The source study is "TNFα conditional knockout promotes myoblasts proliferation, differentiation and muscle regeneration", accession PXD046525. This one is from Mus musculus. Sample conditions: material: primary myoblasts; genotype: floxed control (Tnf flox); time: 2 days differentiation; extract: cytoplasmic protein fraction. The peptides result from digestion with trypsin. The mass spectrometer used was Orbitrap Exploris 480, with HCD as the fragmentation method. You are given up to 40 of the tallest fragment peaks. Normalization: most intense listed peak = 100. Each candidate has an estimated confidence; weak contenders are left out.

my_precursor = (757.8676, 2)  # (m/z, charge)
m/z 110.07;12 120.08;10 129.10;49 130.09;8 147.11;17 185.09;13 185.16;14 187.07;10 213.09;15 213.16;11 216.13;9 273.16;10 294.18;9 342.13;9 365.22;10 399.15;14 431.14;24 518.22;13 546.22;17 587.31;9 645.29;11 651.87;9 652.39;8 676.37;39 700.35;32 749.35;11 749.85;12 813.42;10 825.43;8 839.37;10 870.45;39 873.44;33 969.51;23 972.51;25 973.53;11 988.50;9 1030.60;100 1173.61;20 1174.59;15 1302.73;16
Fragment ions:
y1 147.11
y2 294.18
y3 365.22
y6 676.37
y7 813.42
y8 870.45
y9 969.51
y11 1173.61
y11++ 587.31
y13++ 700.35
b2 213.09
b3 342.13
b4 399.15
b5 546.22
b6 645.29
b8 839.37
y1-H2O 129.10
y1-NH3 130.09
a2 185.09
a5 518.22
precursor-NH3++ 749.35
int(EG) 187.07
imm. H 110.07
imm. F 120.08
precursor-NH3++ 13C 749.85
Peptide call: DPEGFVGHPVN[+0.9840]AFK
Chance of being right: 0.95
Mods: deamidation on N11; Monoisotopic mass: 1513.7201 Da; Mass error: +0.3 ppm; Share of listed intensity explained: 58%; Backbone bonds with an ion: 11 of 13; Source protein: Prolyl 4-hydroxylase subunit alpha-1 (P4ha1, Q60715); Position in protein: 73-86; Species: Mus musculus; Stretches of unproven order: P9-N11